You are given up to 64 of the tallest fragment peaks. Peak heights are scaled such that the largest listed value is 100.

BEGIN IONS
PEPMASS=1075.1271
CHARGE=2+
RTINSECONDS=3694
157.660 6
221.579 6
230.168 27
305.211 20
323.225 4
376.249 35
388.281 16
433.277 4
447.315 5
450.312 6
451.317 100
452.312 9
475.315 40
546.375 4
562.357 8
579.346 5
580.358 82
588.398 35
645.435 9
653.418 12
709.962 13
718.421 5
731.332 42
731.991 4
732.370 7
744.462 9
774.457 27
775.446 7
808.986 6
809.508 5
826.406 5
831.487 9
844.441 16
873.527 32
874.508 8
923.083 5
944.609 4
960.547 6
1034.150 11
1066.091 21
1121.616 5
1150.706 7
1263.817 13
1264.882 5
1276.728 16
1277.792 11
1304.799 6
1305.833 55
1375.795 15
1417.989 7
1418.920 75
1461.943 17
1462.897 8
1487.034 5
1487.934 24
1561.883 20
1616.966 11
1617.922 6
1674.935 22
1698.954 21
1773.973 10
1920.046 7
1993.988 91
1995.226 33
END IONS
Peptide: (+304.21)-AVLGEVK(+304.21)LC(+47.98)EK(+304.21)
Confidence: 90%
Formula: C76[13C]21H168N16[15N]6O28S | Theoretical neutral mass: 2148.2646 Da | Explained intensity: 57% | Bonds covered: 10 of 10 | Observed mass: 2148.240 Da | Residues the ladder does not order: none
Explained peaks:
y1: 451.317
y2: 580.358
y4: 844.441
y5: 1276.728
y6: 1375.795
y8: 1561.883
y9: 1674.935
b1: 376.249
b2: 475.315
b3: 588.398
b4: 645.435
b5: 774.457
b6: 873.527
b7: 1305.833
b7(2+): 653.418
b8: 1418.920
b8(2+): 709.962
b10: 1698.954
y2-18: 562.357
a2: 447.315
cleaved tag: 305.211

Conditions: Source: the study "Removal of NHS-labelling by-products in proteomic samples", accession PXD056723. Organisms in this study: Homo sapiens and Bos taurus. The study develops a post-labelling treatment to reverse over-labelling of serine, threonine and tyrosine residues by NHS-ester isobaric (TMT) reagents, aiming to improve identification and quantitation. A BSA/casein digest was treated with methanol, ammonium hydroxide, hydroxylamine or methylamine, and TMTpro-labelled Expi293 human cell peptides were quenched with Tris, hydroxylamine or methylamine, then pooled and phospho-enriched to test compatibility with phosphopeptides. The sample: strain: Expi293; material: cell line tryptic peptides; treatment: Tris quench. Protein cleavage by trypsin. How were the spectra acquired? On Orbitrap Ascend, using HCD.